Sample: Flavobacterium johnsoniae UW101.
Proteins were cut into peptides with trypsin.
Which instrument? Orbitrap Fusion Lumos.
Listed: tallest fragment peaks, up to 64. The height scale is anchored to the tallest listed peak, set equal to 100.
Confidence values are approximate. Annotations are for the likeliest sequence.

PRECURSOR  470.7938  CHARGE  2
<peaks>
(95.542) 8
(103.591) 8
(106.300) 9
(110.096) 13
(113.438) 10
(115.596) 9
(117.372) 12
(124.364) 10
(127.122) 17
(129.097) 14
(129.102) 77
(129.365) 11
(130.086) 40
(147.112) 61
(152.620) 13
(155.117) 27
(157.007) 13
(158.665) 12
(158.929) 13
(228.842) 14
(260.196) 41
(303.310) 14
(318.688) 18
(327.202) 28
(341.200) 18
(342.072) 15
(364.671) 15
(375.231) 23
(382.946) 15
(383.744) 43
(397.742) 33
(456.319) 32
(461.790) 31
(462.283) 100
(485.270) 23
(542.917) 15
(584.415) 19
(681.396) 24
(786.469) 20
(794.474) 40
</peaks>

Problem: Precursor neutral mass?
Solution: 939.573 Da, calculated as (m/z − 1.00728) × 2.

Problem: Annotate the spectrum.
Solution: p-NH3^2 (462.283); y1-H2O (129.102); y1 (147.112); y2 (260.196); y1-NH3 (130.086); b7 (794.474); b7^2 (397.742); y4 (456.319); p-H2O^2 (461.790); b1 (155.117); b6 (681.396); b4 (485.270); y7 (786.469); y5 (584.415); b6^2 (341.200); a1 (127.122)

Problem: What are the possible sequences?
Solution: (+26)-KSDKPVLK
Certainty: high, 85%